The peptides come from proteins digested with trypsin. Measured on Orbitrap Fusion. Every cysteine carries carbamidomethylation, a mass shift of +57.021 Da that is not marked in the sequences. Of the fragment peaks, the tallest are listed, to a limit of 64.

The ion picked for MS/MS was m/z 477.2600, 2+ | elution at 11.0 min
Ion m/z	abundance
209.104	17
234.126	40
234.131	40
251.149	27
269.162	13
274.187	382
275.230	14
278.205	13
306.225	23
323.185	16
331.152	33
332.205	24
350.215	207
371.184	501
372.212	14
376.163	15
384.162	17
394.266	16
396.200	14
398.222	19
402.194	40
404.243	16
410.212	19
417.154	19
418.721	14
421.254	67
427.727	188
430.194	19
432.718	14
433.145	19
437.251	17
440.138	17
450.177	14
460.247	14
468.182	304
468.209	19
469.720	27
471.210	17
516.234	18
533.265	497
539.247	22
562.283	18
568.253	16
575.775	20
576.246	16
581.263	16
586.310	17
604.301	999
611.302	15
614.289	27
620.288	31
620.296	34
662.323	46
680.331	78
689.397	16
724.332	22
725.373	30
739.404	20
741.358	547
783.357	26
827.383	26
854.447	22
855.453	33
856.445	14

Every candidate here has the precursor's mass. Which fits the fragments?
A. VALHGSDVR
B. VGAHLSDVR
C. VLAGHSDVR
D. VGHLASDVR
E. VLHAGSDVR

Answer: E (VLHAGSDVR). Matched fragment ions of the b and y series: 6 for A, 4 for B, 6 for C, 4 for D and 10 for E.

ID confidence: near certain, 99%
Peaks accounted for: 209.104 [int HA] | 251.149 [int LH] | 274.187 [y2] | 332.205 [b3-H2O] | 350.215 [b3] | 371.184 [y7^2+] | 418.721 [y8-H2O^2+] | 421.254 [b4] | 427.727 [y8^2+] | 516.234 [y5-NH3] | 533.265 [y5] | 604.301 [y6] | 662.323 [b7-H2O] | 680.331 [b7] | 724.332 [y7-NH3] | 741.358 [y7] | 854.447 [y8]